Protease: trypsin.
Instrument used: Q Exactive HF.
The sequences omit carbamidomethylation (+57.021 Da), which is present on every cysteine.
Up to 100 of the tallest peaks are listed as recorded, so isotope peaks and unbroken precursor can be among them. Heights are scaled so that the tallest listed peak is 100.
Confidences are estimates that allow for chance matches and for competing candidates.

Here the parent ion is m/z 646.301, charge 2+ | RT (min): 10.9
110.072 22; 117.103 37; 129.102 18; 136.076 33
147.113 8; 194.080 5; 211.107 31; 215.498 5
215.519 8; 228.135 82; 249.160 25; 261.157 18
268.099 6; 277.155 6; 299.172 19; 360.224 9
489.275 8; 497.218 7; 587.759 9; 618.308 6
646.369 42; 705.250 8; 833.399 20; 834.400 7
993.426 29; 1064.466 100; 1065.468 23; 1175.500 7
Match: VQACSQEEVNK, confident
Elemental formula: C51H86N16O21S | Calculated monoisotopic mass: 1290.5874 Da | Explained intensity: 66% | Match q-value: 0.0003 | Neutral mass: 1290.587 Da | Stretches of unproven order: V1-Q2, S5-Q6
What each peak is: y1 147.11 | y2 261.16 | y3 360.22 | y5 618.31 | y7 833.40 | y8 993.43 | y8++ 497.22 | y9 1064.47 | b2 228.14 | b3 299.17 | y1-H2O 129.10 | y10-NH3 1175.50 | y10-H2O++ 587.76 | b2-NH3 211.11 | y7 isotope 834.40 | y9 isotope 1065.47